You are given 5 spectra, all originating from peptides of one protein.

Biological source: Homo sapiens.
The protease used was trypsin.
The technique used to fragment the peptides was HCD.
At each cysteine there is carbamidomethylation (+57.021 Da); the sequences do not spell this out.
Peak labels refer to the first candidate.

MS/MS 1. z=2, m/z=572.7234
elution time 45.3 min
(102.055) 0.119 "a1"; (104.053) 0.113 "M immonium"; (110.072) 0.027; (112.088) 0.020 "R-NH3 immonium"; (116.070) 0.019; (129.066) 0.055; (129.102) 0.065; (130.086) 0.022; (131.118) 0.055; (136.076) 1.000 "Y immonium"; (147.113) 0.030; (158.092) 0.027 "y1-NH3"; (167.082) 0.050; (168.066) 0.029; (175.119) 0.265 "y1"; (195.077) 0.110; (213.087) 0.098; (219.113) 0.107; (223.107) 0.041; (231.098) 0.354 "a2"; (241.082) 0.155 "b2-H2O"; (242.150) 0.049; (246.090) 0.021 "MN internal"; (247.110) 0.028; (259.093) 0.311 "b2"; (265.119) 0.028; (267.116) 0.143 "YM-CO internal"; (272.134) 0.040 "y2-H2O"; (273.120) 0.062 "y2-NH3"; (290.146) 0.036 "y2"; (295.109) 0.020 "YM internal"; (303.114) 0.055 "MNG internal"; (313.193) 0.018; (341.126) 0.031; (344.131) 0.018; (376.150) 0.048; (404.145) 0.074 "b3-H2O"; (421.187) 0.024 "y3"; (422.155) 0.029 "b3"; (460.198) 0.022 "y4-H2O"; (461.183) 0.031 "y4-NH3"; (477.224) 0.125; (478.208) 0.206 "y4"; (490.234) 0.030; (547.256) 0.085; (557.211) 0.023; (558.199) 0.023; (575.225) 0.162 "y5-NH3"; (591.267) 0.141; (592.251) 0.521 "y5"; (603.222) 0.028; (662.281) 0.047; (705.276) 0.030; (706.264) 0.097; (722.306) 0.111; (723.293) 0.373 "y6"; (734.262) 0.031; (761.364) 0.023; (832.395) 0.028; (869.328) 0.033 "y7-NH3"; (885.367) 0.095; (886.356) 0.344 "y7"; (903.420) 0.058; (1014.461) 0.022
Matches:
* EEYMNGMN[+0.9840]R [firm, 98%]

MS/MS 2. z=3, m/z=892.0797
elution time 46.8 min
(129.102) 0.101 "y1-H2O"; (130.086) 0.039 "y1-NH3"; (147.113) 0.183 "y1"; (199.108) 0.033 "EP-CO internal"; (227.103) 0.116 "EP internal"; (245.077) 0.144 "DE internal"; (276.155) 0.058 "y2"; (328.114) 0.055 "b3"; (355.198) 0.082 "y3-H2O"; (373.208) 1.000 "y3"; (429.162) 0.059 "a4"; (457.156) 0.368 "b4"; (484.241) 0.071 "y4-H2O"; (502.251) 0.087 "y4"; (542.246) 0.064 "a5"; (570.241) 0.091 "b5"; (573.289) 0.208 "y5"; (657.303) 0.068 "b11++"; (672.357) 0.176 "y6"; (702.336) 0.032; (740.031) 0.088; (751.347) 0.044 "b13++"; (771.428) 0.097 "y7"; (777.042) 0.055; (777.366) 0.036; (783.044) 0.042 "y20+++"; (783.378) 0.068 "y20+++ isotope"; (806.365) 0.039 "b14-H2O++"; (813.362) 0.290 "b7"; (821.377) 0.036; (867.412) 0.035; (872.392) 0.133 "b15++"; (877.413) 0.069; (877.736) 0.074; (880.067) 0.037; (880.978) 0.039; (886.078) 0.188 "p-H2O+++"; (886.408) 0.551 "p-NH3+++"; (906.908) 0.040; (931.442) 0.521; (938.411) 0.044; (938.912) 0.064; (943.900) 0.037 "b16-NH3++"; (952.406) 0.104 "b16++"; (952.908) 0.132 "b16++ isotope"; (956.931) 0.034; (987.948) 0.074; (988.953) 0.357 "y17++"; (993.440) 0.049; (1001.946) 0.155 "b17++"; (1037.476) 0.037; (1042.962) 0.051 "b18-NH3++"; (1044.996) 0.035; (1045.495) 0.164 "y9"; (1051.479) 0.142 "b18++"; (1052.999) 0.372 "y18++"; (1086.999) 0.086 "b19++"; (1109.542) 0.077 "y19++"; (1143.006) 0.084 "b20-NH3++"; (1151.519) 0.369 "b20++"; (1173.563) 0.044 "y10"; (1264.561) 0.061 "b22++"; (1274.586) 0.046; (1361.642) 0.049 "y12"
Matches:
* [-17.0265]-QTDEIKDTRNESTQNCVVAEPEK [firm, 99%]

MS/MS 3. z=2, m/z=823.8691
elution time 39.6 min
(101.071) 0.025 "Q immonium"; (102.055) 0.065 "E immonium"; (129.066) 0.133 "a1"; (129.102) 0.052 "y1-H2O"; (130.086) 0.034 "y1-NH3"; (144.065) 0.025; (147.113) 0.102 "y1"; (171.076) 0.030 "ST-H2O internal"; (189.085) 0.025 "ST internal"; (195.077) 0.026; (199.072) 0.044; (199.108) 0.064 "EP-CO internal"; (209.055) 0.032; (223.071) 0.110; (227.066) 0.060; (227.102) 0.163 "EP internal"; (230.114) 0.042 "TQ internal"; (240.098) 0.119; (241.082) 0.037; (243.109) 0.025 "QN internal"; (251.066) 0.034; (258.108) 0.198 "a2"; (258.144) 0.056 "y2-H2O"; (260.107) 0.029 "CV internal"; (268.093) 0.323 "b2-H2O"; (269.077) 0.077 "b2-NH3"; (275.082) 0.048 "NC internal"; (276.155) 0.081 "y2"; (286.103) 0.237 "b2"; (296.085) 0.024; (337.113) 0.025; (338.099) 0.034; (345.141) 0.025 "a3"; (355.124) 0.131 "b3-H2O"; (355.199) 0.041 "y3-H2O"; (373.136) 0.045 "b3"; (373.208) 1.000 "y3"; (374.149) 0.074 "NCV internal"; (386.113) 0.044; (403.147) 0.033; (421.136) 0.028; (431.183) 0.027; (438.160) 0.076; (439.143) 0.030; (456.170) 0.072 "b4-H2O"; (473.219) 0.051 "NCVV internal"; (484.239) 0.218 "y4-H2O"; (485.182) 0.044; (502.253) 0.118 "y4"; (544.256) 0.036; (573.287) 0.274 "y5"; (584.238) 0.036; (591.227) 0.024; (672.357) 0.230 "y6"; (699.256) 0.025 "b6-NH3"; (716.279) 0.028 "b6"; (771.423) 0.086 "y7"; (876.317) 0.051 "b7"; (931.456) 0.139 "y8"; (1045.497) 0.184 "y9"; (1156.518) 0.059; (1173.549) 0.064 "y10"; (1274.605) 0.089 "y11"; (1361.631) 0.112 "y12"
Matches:
* [+42.0106]-NESTQNCVVAEPEK [firm, 99%]

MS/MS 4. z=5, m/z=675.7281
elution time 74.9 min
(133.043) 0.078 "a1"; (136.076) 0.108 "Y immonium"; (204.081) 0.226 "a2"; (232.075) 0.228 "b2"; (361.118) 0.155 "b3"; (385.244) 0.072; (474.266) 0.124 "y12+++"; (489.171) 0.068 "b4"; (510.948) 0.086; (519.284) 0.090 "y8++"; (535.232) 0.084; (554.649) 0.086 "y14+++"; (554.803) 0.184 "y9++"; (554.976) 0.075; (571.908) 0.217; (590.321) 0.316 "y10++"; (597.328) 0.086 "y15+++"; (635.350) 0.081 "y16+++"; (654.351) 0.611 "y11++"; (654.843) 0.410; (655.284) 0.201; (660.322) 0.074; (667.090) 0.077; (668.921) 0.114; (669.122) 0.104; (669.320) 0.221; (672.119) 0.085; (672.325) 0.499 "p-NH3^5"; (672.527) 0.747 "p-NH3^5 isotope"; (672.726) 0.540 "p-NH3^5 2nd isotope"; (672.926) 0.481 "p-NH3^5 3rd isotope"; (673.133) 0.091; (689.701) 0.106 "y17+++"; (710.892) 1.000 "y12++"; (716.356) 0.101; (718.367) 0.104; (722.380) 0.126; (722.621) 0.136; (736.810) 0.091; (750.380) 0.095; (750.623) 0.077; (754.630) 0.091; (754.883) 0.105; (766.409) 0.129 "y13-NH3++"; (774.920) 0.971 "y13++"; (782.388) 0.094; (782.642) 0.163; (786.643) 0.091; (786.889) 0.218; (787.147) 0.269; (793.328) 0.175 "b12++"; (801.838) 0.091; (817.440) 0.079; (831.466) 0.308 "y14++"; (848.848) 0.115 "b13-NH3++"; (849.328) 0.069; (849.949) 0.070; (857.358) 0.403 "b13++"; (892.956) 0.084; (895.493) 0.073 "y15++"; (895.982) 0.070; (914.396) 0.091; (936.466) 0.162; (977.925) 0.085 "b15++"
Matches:
* CAEQFCRLNEYNQLQLQAAHAQEQIRR [firm, 99%]

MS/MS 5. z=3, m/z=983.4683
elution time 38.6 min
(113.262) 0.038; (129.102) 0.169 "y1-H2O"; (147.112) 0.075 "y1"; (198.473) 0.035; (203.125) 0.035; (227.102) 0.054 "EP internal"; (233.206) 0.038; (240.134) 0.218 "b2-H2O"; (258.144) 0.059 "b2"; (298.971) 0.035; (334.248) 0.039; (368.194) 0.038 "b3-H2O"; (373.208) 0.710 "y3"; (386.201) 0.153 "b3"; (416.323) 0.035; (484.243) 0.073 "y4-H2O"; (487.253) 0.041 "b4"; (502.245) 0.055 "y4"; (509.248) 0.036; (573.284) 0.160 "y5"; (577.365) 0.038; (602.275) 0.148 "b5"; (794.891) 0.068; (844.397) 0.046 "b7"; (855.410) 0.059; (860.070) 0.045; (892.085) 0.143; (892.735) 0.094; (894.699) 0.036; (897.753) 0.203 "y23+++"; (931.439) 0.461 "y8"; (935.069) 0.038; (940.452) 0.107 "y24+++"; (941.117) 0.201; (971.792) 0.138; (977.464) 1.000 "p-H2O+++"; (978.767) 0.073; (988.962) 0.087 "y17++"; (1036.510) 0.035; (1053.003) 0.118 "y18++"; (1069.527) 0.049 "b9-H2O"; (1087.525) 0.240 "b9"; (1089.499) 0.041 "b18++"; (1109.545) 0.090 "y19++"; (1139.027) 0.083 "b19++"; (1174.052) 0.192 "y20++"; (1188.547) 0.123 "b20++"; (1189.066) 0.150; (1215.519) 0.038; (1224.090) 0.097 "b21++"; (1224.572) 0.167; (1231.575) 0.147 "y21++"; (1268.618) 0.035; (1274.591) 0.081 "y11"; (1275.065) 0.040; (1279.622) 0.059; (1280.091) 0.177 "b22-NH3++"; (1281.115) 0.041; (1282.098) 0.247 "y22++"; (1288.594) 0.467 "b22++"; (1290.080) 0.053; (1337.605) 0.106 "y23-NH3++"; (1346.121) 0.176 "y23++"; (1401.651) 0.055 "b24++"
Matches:
* EKQTDEIKDTRNESTQNCVVAEPEK [firm, 99%]

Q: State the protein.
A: Alpha-S1-casein (CSN1S1, P47710).

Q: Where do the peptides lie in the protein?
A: EEYMNGMNR (43-51), EKQTDEIKDTRNESTQNCVVAEPEK (58-82), QTDEIKDTRNESTQNCVVAEPEK (60-82), NESTQNCVVAEPEK (69-82), CAEQFCRLNEYNQLQLQAAHAQEQIRR (99-125).

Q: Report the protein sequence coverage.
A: Residue count: 61 covered of 185 total (33%).